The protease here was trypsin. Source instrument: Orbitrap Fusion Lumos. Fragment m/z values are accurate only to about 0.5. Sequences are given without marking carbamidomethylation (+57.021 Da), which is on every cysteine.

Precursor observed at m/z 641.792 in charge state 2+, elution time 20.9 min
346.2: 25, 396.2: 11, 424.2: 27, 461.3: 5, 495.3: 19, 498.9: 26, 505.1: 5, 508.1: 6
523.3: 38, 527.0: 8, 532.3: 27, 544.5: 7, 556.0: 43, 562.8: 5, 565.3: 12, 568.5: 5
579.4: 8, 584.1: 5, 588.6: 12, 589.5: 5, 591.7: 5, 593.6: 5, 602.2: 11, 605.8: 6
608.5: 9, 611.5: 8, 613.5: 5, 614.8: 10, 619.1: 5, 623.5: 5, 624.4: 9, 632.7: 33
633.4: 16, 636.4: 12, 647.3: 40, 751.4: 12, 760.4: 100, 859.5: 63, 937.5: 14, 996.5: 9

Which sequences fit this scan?
GDGGHVIDADGNR
How sure: 99%
Alternatives: nothing close

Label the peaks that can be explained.
y(3): 346.2
y(4): 461.3
y(5): 532.3
y(6): 647.3
y(7): 760.4
y(8): 859.5
y(9): 996.5
y(9)^2: 498.9
y(11)^2: 556.0
y(12)^2: 613.5
b(5): 424.2
b(6): 523.3
b(7): 636.4
b(8): 751.4
b(10): 937.5
a(5): 396.2
a(6): 495.3
prec-H2O^2: 632.7